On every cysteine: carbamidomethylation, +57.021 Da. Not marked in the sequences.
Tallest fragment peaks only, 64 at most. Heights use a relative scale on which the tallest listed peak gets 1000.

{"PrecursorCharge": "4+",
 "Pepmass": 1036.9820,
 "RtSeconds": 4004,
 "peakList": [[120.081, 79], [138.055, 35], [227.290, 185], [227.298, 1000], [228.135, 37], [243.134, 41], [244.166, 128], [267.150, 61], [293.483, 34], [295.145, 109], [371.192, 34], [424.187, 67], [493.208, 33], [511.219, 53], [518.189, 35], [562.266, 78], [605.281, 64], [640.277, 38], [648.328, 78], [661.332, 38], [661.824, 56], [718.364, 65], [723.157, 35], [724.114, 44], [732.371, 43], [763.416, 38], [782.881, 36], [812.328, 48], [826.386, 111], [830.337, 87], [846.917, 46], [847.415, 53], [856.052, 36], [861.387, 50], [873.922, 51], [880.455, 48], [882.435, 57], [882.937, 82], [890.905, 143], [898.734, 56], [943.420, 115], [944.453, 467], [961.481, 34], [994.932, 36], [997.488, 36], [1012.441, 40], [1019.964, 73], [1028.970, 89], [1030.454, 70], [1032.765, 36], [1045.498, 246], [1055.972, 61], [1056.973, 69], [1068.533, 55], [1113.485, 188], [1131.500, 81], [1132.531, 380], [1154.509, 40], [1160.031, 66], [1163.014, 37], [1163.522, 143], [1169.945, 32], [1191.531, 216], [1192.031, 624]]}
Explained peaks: y6 763.416, y7+++ 293.483, y19++ 1055.972, y20++ 1113.485, y21++ 1163.014, y22++ 1191.531, b11++ 605.281, b12++ 661.824, b13++ 718.364, b14++ 782.881, b15++ 846.917, b16++ 882.435, y21-NH3++ 1154.509, b16-NH3++ 873.922, F immonium 120.081, b15++ 13C 847.415, b16++ 13C 882.937
Candidate sequences:
- FLNEHPGGEEVLLEQAGVDASESFEDVGHSSDAREM[+15.9949]LK (confidence 0.90)
Modifications: oxidation on M36 | Error: +0.5 ppm | Share of listed intensity explained: 18% | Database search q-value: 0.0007 | Source protein: Cytochrome b5 type B (CYB5B, O43169) | Protein positions: 55-92 | Observed mass: 4143.899 Da | Order taken from the database: F1-V11, A20-S31, A33-K38

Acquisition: The sample was prepared from Homo sapiens. Digestion was done with trypsin. Instrument: Orbitrap Exploris 480; fragmentation: HCD.